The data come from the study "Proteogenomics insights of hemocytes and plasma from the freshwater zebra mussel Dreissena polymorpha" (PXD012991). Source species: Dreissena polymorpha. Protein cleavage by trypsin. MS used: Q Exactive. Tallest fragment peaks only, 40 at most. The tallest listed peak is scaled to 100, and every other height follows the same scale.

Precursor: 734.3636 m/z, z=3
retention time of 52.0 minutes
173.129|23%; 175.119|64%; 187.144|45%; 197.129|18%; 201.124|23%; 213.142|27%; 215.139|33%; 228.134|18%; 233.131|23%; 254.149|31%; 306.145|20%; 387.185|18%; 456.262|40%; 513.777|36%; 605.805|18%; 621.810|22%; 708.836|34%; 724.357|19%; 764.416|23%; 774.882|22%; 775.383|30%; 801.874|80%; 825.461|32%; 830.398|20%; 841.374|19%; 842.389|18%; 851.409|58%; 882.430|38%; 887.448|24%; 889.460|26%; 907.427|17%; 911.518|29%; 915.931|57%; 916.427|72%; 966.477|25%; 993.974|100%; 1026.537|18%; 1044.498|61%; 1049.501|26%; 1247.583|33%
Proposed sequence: unknown
Precursor neutral mass: 2200.069 Da